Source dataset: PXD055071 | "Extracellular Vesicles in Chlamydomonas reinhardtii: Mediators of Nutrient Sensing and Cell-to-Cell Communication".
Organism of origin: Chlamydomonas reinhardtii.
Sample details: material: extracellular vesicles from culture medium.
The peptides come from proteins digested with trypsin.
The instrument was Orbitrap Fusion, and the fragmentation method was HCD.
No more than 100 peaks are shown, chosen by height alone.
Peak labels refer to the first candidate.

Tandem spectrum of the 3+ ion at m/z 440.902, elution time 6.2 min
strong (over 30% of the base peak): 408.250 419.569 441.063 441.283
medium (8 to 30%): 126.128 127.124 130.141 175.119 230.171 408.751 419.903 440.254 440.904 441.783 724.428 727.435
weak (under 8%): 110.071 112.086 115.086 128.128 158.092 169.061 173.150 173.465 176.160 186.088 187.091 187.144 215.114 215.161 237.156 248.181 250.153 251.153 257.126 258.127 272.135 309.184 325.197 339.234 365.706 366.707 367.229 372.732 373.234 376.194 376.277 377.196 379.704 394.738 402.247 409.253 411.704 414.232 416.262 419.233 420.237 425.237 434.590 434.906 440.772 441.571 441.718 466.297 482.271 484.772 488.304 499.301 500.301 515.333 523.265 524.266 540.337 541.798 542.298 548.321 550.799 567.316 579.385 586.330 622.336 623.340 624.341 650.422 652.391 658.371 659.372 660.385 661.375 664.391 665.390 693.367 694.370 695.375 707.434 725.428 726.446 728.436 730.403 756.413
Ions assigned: 175.119 [y1], 402.247 [y3], 499.301 [y4], 250.153 [y4++], 586.330 [y5], 251.153 [b2++], 411.704 [b5++], 158.092 [y1-NH3], 272.135 [y2-NH3], 482.271 [y4-NH3], 419.569 [precursor-CH4SO+++], 440.904 [precursor+++], 112.086 [imm R-NH3], 230.171 [cleaved tag], 126.128 [tag reporter], 127.124 [tag reporter], 128.128 [tag reporter], 130.141 [tag reporter], 419.903 [precursor-CH4SO+++ 13C], 420.237 [precursor-CH4SO+++ 13C2], 500.301 [y4 13C]
Possible identities:
#1 (+229.16)-RDM(+15.99)SSPLNR [fairly confident, 90%]
Chemical formula: C50[13C]4H94N17[15N]O18S; Calculated monoisotopic mass: 1319.6819 Da; Share of listed intensity explained: 30%; Cleavages seen: 5 of 8; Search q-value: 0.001; From protein: Ubiquitin-conjugating enzyme E2 isoform (UBCX, Q8VZX3); Order not fixed by the main ion series: R1-D2, M3-S4, L7-N8